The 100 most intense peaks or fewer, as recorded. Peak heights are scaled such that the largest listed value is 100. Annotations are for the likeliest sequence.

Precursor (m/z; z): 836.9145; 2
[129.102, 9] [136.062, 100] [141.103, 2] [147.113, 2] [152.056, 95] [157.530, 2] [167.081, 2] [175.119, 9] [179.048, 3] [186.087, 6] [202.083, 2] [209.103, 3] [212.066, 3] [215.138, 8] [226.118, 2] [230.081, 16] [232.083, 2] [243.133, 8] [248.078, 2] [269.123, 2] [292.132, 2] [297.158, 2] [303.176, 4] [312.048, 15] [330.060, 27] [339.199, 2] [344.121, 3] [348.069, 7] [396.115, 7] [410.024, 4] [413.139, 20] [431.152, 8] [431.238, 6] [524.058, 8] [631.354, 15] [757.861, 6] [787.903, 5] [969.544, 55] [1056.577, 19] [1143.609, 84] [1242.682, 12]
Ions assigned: 175.12: y(1)+, 303.18: y(2)+, 431.24: y(3)+, 631.35: y(5)+, 969.54: y(8)+, 1056.58: y(9)+, 1143.61: y(10)+, 1242.68: y(11)+, 230.08: b(2)+, 344.12: b(3)+, 431.15: b(4)+, 212.07: b(2)-H2O+, 413.14: b(4)-H2O+, 202.08: a(2)+
Shortlist:
1. DNNSVSSPLQSLQQR (firm)
PTMs: none; Formula: C67H113N23O27; Monoisotopic mass: 1671.8176 Da; Precursor error: -1.9 ppm; Share of listed intensity explained: 43%; Bond coverage: 10 of 14; Taxon: Homo sapiens; Specificity: one end was not made by the enzyme; Residues the ladder does not order: D1-N2, P8-Q10, S11-L12

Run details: The biological source of the sample is Homo sapiens. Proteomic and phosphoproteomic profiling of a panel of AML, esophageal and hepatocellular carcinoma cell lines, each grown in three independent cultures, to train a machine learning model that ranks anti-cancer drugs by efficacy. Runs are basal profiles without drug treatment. Sample conditions: material: cancer cell line. Peptides were generated by digestion with trypsin. Tandem mass spectra were obtained on Q Exactive Plus.